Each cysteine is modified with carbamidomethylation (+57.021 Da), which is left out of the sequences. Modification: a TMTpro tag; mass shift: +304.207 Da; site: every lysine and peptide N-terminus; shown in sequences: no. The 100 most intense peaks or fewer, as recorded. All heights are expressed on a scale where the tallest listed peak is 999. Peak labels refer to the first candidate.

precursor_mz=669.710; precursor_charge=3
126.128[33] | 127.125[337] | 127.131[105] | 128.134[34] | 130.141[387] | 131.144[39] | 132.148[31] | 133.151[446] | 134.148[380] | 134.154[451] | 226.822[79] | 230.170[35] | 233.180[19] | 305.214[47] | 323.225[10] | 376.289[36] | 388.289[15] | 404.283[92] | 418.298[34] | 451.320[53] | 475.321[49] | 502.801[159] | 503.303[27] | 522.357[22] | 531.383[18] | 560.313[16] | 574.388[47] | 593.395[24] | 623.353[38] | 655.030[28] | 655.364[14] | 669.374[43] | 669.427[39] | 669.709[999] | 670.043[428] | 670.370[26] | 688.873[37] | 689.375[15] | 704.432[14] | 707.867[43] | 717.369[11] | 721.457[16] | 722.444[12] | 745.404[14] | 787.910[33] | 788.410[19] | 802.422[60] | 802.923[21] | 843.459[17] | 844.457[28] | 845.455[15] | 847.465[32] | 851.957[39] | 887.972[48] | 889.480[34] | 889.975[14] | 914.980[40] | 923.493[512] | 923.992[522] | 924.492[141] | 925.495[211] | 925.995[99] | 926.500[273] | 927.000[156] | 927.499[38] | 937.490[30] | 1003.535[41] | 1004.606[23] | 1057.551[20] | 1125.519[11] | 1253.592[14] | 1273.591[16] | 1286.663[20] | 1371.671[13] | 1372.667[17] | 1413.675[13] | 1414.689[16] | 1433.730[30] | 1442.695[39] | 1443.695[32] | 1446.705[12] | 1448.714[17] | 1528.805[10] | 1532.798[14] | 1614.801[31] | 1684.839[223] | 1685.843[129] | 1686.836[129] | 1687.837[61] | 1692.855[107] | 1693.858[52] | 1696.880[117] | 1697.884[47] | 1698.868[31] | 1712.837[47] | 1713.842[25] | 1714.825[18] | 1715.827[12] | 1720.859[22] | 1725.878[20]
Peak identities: 721.457 (y4) | 1004.606 (y6) | 502.801 (y6 2+) | 560.313 (y7 2+) | 418.298 (b1) | 531.383 (b2) | 1003.535 (b7) | 1286.663 (b9) | 704.432 (y4-NH3) | 669.709 (prec 3+) | 305.214 (tag ion) | 126.128 (tag reporter) | 127.125 (tag reporter) | 127.131 (tag reporter) | 128.134 (tag reporter) | 130.141 (tag reporter) | 131.144 (tag reporter) | 132.148 (tag reporter) | 133.151 (tag reporter) | 134.148 (tag reporter) | 134.154 (tag reporter) | 503.303 (y6 2+ 13C) | 670.043 (prec 3+ 13C)
Best hit: LIGQGDDPWGGKR
Posterior probability: 85%
Other contenders: none in contention
Molecular formula: C77[13C]14H145N21[15N]4O25 | Precursor neutral mass: 2006.108 Da

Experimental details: The proteins had been digested by trypsin. Acquired on Orbitrap Fusion Lumos.